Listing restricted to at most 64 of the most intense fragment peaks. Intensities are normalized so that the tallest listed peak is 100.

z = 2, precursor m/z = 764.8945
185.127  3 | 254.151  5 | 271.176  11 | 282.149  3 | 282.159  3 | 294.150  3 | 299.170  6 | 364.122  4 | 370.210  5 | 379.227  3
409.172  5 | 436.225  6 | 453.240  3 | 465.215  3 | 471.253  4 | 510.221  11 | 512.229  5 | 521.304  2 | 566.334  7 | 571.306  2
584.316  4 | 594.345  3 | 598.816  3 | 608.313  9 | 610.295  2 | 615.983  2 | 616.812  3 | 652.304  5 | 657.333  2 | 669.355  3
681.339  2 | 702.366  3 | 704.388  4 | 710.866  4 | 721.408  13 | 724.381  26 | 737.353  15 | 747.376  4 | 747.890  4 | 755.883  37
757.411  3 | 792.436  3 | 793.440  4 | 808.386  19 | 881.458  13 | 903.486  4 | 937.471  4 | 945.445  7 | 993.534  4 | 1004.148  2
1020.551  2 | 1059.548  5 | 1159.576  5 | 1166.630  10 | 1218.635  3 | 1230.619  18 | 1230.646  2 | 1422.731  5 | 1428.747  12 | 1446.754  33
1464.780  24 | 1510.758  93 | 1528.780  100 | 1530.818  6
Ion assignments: {"271.18": "a2", "282.15": "b2-NH3", "294.15": "y2", "299.17": "b2", "370.21": "b3", "409.17": "y3", "453.24": "b4-H2O", "471.25": "b4", "510.22": "y4", "566.33": "b5-H2O", "721.41": "b6", "737.35": "y6", "755.88": "p-H2O^2+", "792.44": "b7", "808.39": "y7", "903.49": "b8-NH3", "945.45": "y8", "1159.58": "y10", "1218.64": "b11-NH3", "1230.62": "y11", "1528.78": "p"}
Call: [Carbamidomethyl]-QIATLHAQVTDM[Oxidation]K
Reliability: likely
Neutral mass: 1527.774 Da

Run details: Derived from Mus musculus. Cell lysis, YBX1 immunoprecipitation, SDS-PAGE, in-gel reduction (DTT), alkylation (iodoacetamide) and trypsin digestion, peptide extraction with acetonitrile/formic acid; LC-MS/MS on Q Exactive HF. Experimental condition: material: bone marrow myeloma cells; treatment: immunoprecipitation with anti-YBX1 antibody; extract: YBX1 immunoprecipitate, in-gel trypsin digest. Peptides were produced with trypsin as the protease. Acquisition: CID on Q Exactive HF.